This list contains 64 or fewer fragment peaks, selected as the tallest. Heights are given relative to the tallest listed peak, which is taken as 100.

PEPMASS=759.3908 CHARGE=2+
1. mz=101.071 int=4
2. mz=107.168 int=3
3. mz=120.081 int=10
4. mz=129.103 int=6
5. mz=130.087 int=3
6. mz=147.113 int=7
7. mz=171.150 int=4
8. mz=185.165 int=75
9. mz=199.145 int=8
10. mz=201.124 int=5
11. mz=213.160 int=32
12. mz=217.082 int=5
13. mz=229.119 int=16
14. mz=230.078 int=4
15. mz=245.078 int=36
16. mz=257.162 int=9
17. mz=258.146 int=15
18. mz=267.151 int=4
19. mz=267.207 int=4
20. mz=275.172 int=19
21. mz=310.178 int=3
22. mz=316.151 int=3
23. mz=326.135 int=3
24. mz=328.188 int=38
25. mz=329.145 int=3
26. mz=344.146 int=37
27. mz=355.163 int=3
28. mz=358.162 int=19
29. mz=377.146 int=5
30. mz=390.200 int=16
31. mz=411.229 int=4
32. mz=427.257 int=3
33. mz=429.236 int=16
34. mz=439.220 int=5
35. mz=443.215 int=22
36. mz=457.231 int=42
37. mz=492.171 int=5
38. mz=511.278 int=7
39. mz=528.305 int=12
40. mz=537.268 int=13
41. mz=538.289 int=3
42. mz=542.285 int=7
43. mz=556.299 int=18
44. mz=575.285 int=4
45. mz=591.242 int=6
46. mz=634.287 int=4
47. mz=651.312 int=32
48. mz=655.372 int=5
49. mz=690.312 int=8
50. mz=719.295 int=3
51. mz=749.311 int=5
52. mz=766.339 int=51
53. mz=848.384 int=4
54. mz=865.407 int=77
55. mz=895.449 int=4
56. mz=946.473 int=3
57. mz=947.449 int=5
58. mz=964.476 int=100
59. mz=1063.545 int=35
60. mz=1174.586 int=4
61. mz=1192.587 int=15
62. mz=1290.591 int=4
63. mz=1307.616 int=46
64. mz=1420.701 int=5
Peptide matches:
1) FFQSLYEGTVAQK | 90%
PTMs: none | Calculated monoisotopic mass: 1516.7562 Da | Precursor mass error: +7.1 ppm | Share of listed intensity explained: 10% | Source protein: Mitofusin FZO1 (FZO1, P38297) | Position in protein: 832-844 | Precursor neutral mass: 1516.767 Da | Stretches of unproven order: F1-L5, Y6-A11
Fragment assignments: y1 147.113, y2 275.172, y8 895.449, y1-H2O 129.103, y1-NH3 130.087, y2-H2O 257.162, y2-NH3 258.146, y5-H2O 528.305, y8-H2O++ 439.220, a2 267.151, Imm-Q 101.071, Imm-F 120.081

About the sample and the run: The origin of the sample is Saccharomyces cerevisiae. Sample conditions: material: mitochondria; genotype: wild type; method: Orbitrap Exploris 480, DDA positive mode. Cleavage enzyme: trypsin. MS2 fragmentation method: HCD.